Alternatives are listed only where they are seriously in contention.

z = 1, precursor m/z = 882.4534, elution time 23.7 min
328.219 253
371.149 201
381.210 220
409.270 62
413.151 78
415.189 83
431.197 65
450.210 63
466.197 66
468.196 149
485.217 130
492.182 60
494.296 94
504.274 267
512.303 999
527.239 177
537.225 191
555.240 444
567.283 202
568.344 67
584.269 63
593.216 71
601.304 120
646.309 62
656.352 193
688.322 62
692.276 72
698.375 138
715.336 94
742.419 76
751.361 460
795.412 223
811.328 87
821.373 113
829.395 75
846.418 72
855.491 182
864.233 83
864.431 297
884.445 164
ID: SPGEPSPVL (prob. 0.99)
Formula: C39H63N9O14
Error: -3.8 ppm
Explained intensity: 59%
Backbone bonds with an ion: 6 of 8
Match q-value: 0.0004
Protein match: Phostensin (PPP1R18, Q6NYC8)
Location: 54-62
Observed mass: 881.446 Da
Explained peaks: 328.219 -> y3 | 371.149 -> b4 | 381.210 -> int(PSPV) | 450.210 -> b5-H2O | 468.196 -> b5 | 494.296 -> y5-H2O | 512.303 -> y5 | 527.239 -> a6 | 537.225 -> b6-H2O | 555.240 -> b6 | 698.375 -> y7 | 751.361 -> b8 | 795.412 -> y8 | 864.431 -> precursor-H2O

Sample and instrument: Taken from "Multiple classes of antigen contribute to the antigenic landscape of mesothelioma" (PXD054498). Origin (species): Homo sapiens. Sample conditions: material: pleural effusion cells; clinical group: epithelioid malignant pleural mesothelioma; extract: HLA class I peptides (W6/32 immunoprecipitation). No protease was used to prepare these peptides. Run on Bruker Daltonics timsTOF series.